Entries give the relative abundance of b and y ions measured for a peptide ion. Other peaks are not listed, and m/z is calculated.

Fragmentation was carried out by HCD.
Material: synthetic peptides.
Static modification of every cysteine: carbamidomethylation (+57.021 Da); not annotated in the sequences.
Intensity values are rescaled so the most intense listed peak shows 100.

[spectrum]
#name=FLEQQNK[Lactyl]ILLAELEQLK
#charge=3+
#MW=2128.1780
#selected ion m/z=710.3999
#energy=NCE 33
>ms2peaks
[147.113, 11%][y1]  [260.197, 12%][y2]  [261.160, 23%][b2]  [388.255, 19%][y3]  [390.202, 8%][b3]
[472.277, 2%][y8^2]  [480.743, 55%][b7^2]  [517.298, 28%][y4]  [518.261, 6%][b4]  [537.285, 6%][b8^2]
[593.827, 2%][b9^2]  [630.382, 37%][y5]  [646.320, 12%][b5]  [650.369, 2%][b10^2]  [759.425, 41%][y6]
[760.362, 15%][b6]  [830.462, 100%][y7]  [943.546, 63%][y8]  [960.479, 53%][b7]  [1056.630, 49%][y9]
[1073.563, 28%][b8]  [1169.714, 7%][y10]  [1186.647, 8%][b9]

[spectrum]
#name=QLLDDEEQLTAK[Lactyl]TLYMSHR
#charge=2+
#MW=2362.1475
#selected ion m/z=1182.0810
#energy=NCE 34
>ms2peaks
[175.119, 100%][y1]  [242.150, 59%][b2]  [312.178, 21%][y2]  [355.234, 25%][b3]  [399.210, 50%][y3]
[530.250, 38%][y4]  [693.314, 72%][y5]  [806.398, 25%][y6]  [843.373, 12%][b7]  [907.445, 57%][y7]
[971.432, 11%][b8]  [1107.562, 44%][y8]  [1178.599, 51%][y9]  [1279.646, 99%][y10]  [1392.730, 44%][y11]
[1520.789, 14%][y12]

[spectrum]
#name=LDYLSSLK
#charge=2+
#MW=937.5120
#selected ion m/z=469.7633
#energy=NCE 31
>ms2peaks
[147.113, 20%][y1]  [229.118, 57%][b2]  [260.197, 13%][y2]  [347.229, 17%][y3]  [355.708, 3%][y6^2]
[392.182, 14%][b3]  [434.261, 59%][y4]  [505.266, 1%][b4]  [547.345, 41%][y5]  [679.330, 1%][b6]
[710.408, 100%][y6]  [792.414, 1%][b7]  [825.435, 92%][y7]

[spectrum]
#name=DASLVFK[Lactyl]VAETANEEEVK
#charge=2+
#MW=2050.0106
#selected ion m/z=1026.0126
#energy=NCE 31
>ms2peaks
[147.113, 21%][y1]  [187.071, 3%][b2]  [274.103, 21%][b3]  [375.224, 14%][y3]  [387.187, 51%][b4]
[486.256, 37%][b5]  [502.277, 2%][b9^2]  [504.266, 7%][y4]  [633.324, 29%][b6]  [747.352, 10%][y6]
[774.383, 13%][b14^2]  [783.388, 10%][y13^2]  [818.389, 13%][y7]  [833.440, 16%][b7]  [903.426, 1%][b16^2]
[919.437, 8%][y8]  [968.499, 3%][y17^2]  [1048.479, 17%][y9]  [1119.516, 100%][y10]  [1132.589, 3%][b10]
[1218.585, 58%][y11]  [1418.701, 37%][y12]  [1418.716, 37%][b13]  [1565.769, 29%][y13]  [1664.838, 3%][y14]
[1777.922, 4%][y15]